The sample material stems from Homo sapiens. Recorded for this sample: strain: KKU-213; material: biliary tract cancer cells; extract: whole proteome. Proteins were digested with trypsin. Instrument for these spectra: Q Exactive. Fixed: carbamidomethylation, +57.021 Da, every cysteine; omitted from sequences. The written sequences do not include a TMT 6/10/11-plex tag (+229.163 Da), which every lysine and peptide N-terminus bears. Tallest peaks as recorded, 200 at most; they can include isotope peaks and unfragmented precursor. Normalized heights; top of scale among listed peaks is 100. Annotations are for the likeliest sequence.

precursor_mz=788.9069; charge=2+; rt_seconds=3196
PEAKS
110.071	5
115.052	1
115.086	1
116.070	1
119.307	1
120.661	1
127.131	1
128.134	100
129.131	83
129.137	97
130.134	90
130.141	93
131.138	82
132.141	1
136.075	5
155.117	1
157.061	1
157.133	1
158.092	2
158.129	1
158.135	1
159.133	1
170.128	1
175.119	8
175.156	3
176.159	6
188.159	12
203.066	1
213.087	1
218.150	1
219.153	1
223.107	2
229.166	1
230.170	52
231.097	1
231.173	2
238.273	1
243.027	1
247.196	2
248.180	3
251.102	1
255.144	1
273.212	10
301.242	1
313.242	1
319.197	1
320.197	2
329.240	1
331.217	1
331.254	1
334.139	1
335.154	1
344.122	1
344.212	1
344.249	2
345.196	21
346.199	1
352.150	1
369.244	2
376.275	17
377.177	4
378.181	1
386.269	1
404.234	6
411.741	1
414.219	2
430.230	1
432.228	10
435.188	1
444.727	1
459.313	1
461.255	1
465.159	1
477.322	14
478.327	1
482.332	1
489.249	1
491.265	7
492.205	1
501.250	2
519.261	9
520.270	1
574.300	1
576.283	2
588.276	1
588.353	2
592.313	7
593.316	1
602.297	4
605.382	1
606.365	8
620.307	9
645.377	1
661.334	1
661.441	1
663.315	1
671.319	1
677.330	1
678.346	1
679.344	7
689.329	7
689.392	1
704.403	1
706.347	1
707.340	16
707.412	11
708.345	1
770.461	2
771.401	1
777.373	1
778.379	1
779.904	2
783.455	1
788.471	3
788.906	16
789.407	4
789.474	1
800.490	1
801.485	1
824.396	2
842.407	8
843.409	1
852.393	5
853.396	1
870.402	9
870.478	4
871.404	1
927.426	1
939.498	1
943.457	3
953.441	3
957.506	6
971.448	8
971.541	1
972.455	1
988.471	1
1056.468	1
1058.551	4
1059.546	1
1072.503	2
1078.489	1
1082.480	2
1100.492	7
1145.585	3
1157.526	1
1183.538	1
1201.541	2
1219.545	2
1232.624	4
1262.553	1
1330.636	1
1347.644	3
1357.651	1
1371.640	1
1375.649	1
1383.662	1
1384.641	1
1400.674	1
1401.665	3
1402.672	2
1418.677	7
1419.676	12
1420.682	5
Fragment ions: y1 +K at 376.28 | y2 +T at 477.32 | y3 +E at 606.37 | y4 +T at 707.41 | y5 +Y at 870.48 | y6 +S at 957.51 | y7 +T at 1058.55 | y8 +S at 1145.59 | y9 +S at 1232.62 | b1 +D at 345.20 | b2 +S at 432.23 | b3 +S at 519.26 | b4 +T at 620.31 | b5 +S at 707.34 | b6 +Y at 870.40 | b7 +T at 971.45 | b8 +E at 1100.49 | b9 +T at 1201.54 | y2-H2O at 459.31 | y3-H2O at 588.35 | y6-H2O at 939.50 | b2-H2O at 414.22 | b3-H2O at 501.25 | b4-H2O at 602.30 | b5-H2O at 689.33 | b6-H2O at 852.39 | b7-H2O at 953.44 | b8-H2O at 1082.48 | b9-H2O at 1183.54 | a2 at 404.23 | a3 at 491.27 | a4 at 592.31 | a5 at 679.34 | a6 at 842.41 | a7 at 943.46 | a8 at 1072.50 | precursor-H2O++ at 779.90 | precursor++ at 788.91 | internal TE-H2O at 213.09 | internal SY-CO at 223.11 | internal TE at 231.10 | internal SY at 251.10 | internal TSY-H2O at 334.14 | internal TSY at 352.15 | imm(Y) at 136.08 | intact tag at 230.17 | tag reporter at 127.13 | tag reporter at 128.13 | tag reporter at 129.13 | tag reporter at 129.14 | tag reporter at 130.13 | tag reporter at 130.14 | tag reporter at 131.14 | tag reporter iso1 at 132.14 | intact tag iso1 at 231.17 | b1 iso1 at 346.20 | y2 iso1 at 478.33 | a4 iso1 at 593.32 | b5 iso1 at 708.35 | precursor++ iso1 at 789.41 | a6 iso1 at 843.41 | b6-H2O iso1 at 853.40 | b6 iso1 at 871.40 | b7 iso1 at 972.46 | y7 iso1 at 1059.55
Proposed sequence: DSSTSYTETK, probability 0.99
Modifications: only the fixed ones
Elemental formula: C61[13C]8H111N13[15N]2O26
Calculated mass: 1575.8034 Da
Error: -2.6 ppm
Share of listed intensity explained: 84%
Bonds covered: 9 of 9
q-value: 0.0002
Source protein: Apoptotic chromatin condensation inducer in the nucleus (ACIN1, Q9UKV3)
Taxon: Homo sapiens